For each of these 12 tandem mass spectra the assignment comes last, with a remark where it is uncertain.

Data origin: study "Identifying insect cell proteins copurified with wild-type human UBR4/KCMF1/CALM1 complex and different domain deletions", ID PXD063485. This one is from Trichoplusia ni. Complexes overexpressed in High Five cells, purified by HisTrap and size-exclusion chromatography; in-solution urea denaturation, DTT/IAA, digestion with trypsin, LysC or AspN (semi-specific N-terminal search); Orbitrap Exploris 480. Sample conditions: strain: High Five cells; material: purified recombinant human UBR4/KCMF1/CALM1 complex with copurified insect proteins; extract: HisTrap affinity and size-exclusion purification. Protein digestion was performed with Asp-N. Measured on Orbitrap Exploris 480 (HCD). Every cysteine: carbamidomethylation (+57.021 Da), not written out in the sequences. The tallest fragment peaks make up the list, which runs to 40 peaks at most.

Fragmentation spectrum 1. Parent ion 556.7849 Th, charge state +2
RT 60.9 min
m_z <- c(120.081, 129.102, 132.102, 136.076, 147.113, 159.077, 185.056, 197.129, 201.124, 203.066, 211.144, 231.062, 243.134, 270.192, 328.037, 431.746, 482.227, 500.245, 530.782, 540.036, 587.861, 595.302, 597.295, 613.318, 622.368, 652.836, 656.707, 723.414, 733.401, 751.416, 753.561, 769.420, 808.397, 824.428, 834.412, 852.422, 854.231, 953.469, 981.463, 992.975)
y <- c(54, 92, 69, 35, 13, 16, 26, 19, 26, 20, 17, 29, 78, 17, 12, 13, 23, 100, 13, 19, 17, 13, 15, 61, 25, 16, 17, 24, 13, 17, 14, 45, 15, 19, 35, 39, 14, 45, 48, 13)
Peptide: DDLRPPGTEL
Match probability: 99%
Not ruled out: nothing close
Modifications: none | Formula: C47H77N13O18 | From protein: Serine/arginine repetitive matrix protein 1-like (LOC113503657, A0A7E5WMZ1) | Location: 152-161
Annotation: 132.102: y1; 613.318: y6; 769.420: y7; 231.062: b2; 500.245: b4; 597.295: b5; 852.422: b8; 981.463: b9; 243.134: y2-H2O; 595.302: y6-H2O; 751.416: y7-H2O; 834.412: b8-H2O; 203.066: a2; 824.428: a8; 953.469: a9; 159.077: internal GT; 270.192: internal LR; 482.227: internal PPGTE

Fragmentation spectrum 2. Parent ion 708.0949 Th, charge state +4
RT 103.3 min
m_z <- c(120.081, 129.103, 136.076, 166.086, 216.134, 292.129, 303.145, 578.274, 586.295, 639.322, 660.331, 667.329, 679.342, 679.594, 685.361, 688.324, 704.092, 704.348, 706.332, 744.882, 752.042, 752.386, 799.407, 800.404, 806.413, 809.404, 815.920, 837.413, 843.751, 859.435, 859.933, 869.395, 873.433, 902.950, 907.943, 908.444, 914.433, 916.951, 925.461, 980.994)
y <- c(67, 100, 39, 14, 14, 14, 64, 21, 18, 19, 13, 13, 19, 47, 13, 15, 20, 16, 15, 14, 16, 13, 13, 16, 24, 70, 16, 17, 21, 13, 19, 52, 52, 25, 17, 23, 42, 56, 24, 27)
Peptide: DNRSLVNDFARSLEQSKYQFQHF
Match probability: 99%
Not ruled out: nothing close
Modifications: none | Formula: C125H185N37O39 | From protein: Mediator of RNA polymerase II transcription subunit 1 (LOC113498586, A0A7E5W2F2) | Location: 1387-1409
Annotation: 166.086: y1; 303.145: y2; 578.274: y4; 706.332: y5; 869.395: y6; 639.322: y15+++; 679.342: y22++++; 586.295: b5; 685.361: b6; 799.407: b7; 914.433: b8; 744.882: b13++; 809.404: b14++; 873.433: b15++; 916.951: b16++; 980.994: b17++; 800.404: b20+++; 907.943: b16-H2O++; 908.444: b16-NH3++; 216.134: internal SK; 292.129: internal YQ; 120.081: immonium F; 136.076: immonium Y; 679.594: y22++++ M+1

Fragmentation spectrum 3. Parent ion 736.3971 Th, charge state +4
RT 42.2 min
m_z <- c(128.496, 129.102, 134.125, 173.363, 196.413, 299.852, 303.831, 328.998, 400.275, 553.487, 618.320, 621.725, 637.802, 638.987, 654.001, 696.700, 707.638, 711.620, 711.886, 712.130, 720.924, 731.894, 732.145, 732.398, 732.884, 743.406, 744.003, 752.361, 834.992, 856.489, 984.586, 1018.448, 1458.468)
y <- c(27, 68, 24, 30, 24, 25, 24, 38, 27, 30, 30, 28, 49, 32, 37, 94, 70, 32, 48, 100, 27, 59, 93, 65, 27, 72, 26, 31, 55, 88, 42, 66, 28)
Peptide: DRAEKESSDQKLDKTNIKIEKPDRV
Match probability: 90%
Not ruled out: nothing close
Modifications: none | Formula: C123H212N38O45 | From protein: Uncharacterized protein LOC113496134 (LOC113496134, A0A7E5VRY9) | Location: 918-942
Annotation: 743.406: y6; 856.489: y7; 984.586: y8; 720.924: y12++; 834.992: y14++; 707.638: y24++++; 1018.448: b9; 637.802: b11++; 731.894: precursor-H2O++++; 732.145: precursor-NH3++++; 732.398: precursor-NH3++++ M+1

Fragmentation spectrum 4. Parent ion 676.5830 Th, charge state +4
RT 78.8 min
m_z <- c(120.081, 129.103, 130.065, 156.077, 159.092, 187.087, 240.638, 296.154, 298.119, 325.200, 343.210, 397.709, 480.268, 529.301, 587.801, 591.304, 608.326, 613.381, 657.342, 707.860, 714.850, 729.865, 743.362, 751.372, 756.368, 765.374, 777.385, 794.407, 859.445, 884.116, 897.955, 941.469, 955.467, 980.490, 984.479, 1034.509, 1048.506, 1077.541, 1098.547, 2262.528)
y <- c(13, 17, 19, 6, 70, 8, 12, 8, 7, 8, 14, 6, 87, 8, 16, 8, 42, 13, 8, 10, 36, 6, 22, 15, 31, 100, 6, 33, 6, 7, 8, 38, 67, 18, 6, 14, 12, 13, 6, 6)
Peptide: DTRLALCERSPETPPWWQPARH
Match probability: 90%
Not ruled out: nothing close
Modifications: only the fixed ones | Formula: C119H179N37O34S | From protein: Chromodomain-helicase-DNA-binding protein 7 (LOC113501251, A0A7E5WBN9) | Location: 2677-2698
Annotation: 156.077: y1; 480.268: y4; 240.638: y4++; 608.326: y5; 794.407: y6; 397.709: y6++; 980.490: y7; 1077.541: y8; 587.801: y9++; 751.372: y12++; 714.850: b12++; 765.374: b13++; 955.467: b16++; 1048.506: b17++; 591.304: y5-NH3; 296.154: y5-NH3++; 777.385: y6-NH3; 1098.547: b9-NH3; 756.368: b13-H2O++; 325.200: internal PAR; 159.092: immonium W

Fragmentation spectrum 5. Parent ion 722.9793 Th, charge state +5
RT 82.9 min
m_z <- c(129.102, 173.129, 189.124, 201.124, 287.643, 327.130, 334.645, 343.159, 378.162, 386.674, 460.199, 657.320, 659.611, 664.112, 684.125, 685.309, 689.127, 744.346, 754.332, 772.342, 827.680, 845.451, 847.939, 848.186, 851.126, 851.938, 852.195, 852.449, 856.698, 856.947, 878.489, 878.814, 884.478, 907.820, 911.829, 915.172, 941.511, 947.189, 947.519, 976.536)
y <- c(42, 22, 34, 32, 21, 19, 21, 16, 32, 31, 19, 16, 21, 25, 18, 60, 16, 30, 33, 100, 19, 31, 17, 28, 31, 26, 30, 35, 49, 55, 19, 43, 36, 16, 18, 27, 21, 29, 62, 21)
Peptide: DMRGPQSPNDGTNLMKIELGNKELKRGELVTVA
Match probability: 60%
Not ruled out: something unlisted, probability 40%
Annotation: 189.124: y2; 947.189: y26+++; 460.199: b4; 685.309: b6; 343.159: b6++; 772.342: b7; 386.674: b7++; 334.645: b6-NH3++; 754.332: b7-H2O; 378.162: b7-NH3++; 657.320: a6; 744.346: a7; 327.130: internal PND; 947.519: y26+++ M+1

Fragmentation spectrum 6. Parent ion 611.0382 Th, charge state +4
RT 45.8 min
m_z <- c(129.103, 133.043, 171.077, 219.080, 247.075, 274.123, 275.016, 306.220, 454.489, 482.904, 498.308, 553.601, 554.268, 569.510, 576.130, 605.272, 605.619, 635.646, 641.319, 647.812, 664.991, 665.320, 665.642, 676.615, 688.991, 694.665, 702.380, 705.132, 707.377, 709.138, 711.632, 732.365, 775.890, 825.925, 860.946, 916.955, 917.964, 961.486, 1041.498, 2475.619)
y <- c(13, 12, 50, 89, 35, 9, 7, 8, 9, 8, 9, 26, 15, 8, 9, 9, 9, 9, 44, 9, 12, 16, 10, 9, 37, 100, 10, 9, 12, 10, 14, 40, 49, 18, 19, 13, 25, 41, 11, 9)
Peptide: DMICSNAVKQTMTSRKRNDDA
Match probability: 90%
Not ruled out: nothing close
Modifications: only the fixed ones | Formula: C95H165N33O36S3 | From protein: Uncharacterized protein LOC113496305 (LOC113496305, A0A7E5VSC8) | Location: 1401-1421
Annotation: 961.486: y8; 647.812: y11++; 775.890: y13++; 860.946: y15++; 917.964: y16++; 641.319: y17+++; 1041.498: y18++; 694.665: y18+++; 732.365: y19+++; 247.075: b2; 219.080: a2; 274.123: internal IC; 133.043: immonium C(cam)

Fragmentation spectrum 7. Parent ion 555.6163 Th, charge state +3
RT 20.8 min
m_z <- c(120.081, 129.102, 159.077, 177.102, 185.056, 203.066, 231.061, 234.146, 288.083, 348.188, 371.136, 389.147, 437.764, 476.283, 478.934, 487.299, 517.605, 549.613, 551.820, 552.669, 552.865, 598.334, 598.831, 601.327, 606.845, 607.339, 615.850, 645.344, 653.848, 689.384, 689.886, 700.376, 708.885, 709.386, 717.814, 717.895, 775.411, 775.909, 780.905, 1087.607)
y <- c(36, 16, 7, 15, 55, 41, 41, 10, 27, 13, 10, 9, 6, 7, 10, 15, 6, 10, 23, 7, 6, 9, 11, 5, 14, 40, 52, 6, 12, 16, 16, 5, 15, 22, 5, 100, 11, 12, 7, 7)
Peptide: DDGFQEVRNKKNSK
Match probability: 99%
Not ruled out: nothing close
Modifications: none | Formula: C69H113N23O25 | From protein: Protein PRRC2C-like (LOC113493000, A0A7E5VE28) | Location: 1294-1307
Annotation: 234.146: y2; 348.188: y3; 476.283: y4; 437.764: y7++; 487.299: y8++; 551.820: y9++; 615.850: y10++; 689.384: y11++; 717.895: y12++; 478.934: y12+++; 775.411: y13++; 231.061: b2; 288.083: b3; 129.102: y1-H2O; 606.845: y10-H2O++; 607.339: y10-NH3++; 708.885: y12-H2O++; 709.386: y12-NH3++; 203.066: a2; 549.613: precursor-H2O+++; 120.081: immonium F; 689.886: y11++ M+1; 775.909: y13++ M+1

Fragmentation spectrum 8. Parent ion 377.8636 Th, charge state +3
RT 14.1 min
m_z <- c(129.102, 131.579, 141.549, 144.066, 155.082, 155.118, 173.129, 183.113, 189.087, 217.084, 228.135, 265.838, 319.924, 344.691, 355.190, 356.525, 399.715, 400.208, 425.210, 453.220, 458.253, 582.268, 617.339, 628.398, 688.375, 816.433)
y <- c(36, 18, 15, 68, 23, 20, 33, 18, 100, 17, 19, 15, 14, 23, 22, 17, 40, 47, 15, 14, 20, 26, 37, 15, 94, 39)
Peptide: DTVQANREKA
Match probability: 90%
Not ruled out: nothing close
Modifications: none | Formula: C45H78N16O18 | From protein: [histone H3]-trimethyl-L-lysine(4) demethylase (LOC113495873, A0A7E5VQQ5) | Location: 1251-1260
Annotation: 617.339: y5; 688.375: y6; 344.691: y6++; 816.433: y7; 458.253: y8++; 217.084: b2; 399.715: y7-H2O++; 400.208: y7-NH3++; 189.087: a2; 228.135: internal VQ

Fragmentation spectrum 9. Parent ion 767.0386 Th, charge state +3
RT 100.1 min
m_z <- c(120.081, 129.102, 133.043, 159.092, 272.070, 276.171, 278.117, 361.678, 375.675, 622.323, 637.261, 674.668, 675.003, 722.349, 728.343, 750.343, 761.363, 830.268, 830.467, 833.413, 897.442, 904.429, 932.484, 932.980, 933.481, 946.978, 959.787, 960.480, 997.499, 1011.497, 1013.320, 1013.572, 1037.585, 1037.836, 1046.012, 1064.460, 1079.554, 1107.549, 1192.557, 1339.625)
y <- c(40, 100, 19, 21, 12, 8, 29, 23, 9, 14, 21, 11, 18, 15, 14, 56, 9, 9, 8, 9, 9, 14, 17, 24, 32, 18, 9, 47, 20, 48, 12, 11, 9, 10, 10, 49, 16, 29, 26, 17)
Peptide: (ac)-MFRCIPLFKCNRQVECV
Match probability: 99%
Not ruled out: nothing close
Modifications: acetylation on the N-terminus | Formula: C99H159N29O26S4 | From protein: Protein lap4 isoform X1 (LOC113496801, A0A7E5VUW9) | Location: 1-17
Annotation: 278.117: y2; 904.429: y7; 1064.460: y8; 1192.557: y9; 1339.625: y10; 637.261: b4; 750.343: b5; 375.675: b5++; 960.480: b7; 1107.549: b8; 833.413: b12++; 897.442: b13++; 946.978: b14++; 1011.497: b15++; 722.349: a5; 932.484: a7; 1079.554: a8; 761.363: precursor-NH3+++; 276.171: internal FK; 120.081: immonium F; 133.043: immonium C(cam)

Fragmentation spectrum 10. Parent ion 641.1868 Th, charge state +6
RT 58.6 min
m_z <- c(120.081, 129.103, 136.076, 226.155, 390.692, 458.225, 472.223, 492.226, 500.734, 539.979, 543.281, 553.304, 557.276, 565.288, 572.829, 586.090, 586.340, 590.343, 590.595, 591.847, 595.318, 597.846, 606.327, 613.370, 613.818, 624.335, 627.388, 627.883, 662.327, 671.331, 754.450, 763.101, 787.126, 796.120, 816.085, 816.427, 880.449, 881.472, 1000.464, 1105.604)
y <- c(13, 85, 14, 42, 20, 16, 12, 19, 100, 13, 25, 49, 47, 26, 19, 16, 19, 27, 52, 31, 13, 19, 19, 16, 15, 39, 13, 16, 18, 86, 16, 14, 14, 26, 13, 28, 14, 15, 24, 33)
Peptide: DGRVHTNYGIIDPKTGKIEHVDPKTGKLETKQAVP
Match probability: 90%
Not ruled out: nothing close
Modifications: none | Formula: C169H277N49O53 | From protein: Protein 4.1 homolog isoform X1 (LOC113494423, A0A7E5VJS5) | Location: 1703-1737
Annotation: 586.340: y11++; 565.288: b5; 390.692: b7++; 472.223: b8++; 1000.464: b9; 500.734: b9++; 557.276: b10++; 613.818: b11++; 671.331: b12++; 816.085: b22+++; 662.327: b12-H2O++; 136.076: immonium Y; 816.427: b22+++ M+1

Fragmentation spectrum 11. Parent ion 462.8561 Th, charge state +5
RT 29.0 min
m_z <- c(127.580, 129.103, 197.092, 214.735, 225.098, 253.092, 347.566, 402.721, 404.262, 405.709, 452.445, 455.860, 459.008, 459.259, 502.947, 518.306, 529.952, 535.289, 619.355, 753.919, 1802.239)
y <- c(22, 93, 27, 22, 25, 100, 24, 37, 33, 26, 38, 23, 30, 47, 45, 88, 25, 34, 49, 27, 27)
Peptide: DHLKSKILKENAENATNTRK
Match probability: 90%
Not ruled out: nothing close
Modifications: none | Formula: C97H168N32O33 | From protein: ATP-binding cassette sub-family F member 2 (LOC113499837, A0A7E5W7J7) | Location: 602-621
Annotation: 404.262: y3; 518.306: y4; 619.355: y5; 402.721: y7++; 253.092: b2; 753.919: b13++; 502.947: b13+++; 129.103: y1-H2O; 225.098: a2; 459.259: precursor-H2O^5

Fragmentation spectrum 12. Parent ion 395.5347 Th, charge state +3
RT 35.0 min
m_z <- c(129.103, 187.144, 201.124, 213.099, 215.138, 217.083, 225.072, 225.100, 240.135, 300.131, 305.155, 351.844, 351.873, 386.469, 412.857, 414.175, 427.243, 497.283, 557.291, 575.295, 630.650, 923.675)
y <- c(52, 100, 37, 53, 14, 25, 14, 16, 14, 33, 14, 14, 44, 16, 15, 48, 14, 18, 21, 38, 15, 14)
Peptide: DEKLATLNSHG
Match probability: 90%
Not ruled out: nothing close
Modifications: none | Formula: C49H81N15O19 | From protein: Spectrin beta chain, non-erythrocytic 1 isoform X1 (LOC113507246, A0A7E5WZP3) | Location: 2230-2240
Annotation: 213.099: y2; 300.131: y3; 414.175: y4; 557.291: b5; 217.083: a2